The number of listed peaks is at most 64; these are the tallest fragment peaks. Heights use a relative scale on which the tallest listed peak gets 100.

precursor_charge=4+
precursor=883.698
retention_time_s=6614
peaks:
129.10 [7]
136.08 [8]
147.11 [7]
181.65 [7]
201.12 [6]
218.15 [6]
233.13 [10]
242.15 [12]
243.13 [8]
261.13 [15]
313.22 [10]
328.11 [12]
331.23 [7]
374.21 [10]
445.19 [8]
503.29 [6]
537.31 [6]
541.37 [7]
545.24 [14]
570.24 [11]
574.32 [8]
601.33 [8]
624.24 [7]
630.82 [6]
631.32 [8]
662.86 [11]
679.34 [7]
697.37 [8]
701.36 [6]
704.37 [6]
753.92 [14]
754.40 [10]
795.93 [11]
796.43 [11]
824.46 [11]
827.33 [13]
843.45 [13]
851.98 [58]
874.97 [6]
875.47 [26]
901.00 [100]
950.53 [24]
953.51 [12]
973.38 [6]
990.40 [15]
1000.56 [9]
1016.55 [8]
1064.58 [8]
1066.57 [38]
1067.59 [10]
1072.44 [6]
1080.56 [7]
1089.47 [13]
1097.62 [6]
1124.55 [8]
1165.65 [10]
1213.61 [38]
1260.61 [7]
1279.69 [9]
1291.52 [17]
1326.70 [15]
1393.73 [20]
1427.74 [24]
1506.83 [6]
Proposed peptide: QPDGGWGEYVSDLEVVPIGGEHIQAIDEPIIAK (0.90)
Modifications: none | Monoisotopic mass: 3530.7569 Da | Matched intensity: 35% | Cleavages seen: 13 of 32 | Protein match: Polyketide synthase Pks13 (pks13, I6X8D2) | Residues: 1678-1710 | Species: Mycobacterium tuberculosis | Neutral mass: 3530.763 Da | Order not fixed by the main ion series: Q1-E8, S11-D12, E14-V15, P17-I18, G19-I23, Q24-E28, P29-I30
Ions assigned:
147.11 y1
218.15 y2
331.23 y3
541.37 y5
1097.62 y10
795.93 y15²⁺
901.00 y17²⁺
950.53 y18²⁺
1064.58 y20²⁺
827.33 b8
990.40 b9
1089.47 b10
1291.52 b12
129.10 y1-H2O
201.12 y2-NH3
313.22 y3-H2O
624.24 b6-NH3
1072.44 b10-NH3
445.19 internal SDLE
136.08 immonium Y
796.43 y15²⁺ 13C
Further peaks fit a co-eluting peptide: M(+15.99)LLNNVLEHLAENLK, 2+, precursor 883.98. Ions: b2 261.13, b3 374.21, y4 503.29, y5 574.32, b6 701.36, y7 824.46, y8 953.51, b9 1080.56, y10 1165.65, y11 1279.69, y13 1506.83

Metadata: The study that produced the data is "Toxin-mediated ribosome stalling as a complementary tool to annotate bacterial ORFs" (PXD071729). Sample species: Mycobacterium tuberculosis H37Rv. Peptides were generated by digestion with trypsin. The instrument in this experiment was Orbitrap Eclipse.